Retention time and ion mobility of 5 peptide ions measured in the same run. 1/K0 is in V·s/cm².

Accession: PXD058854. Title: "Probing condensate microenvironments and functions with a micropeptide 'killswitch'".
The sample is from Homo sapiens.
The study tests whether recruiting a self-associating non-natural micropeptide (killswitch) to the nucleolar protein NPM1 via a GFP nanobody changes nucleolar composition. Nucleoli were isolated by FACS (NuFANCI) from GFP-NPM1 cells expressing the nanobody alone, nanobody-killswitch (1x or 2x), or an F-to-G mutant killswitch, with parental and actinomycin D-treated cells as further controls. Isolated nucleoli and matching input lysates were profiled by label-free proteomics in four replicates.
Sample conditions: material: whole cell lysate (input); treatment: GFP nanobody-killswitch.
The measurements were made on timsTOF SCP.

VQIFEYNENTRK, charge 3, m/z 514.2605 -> 1/K0 0.784, RT 26.0 min
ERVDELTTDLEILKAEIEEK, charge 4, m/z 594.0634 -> 1/K0 0.886, RT 54.2 min
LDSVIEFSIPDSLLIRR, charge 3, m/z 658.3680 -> 1/K0 0.926, RT 55.9 min
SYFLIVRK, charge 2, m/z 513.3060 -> 1/K0 0.869, RT 30.7 min
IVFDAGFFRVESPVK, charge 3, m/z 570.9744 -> 1/K0 0.867, RT 49.1 min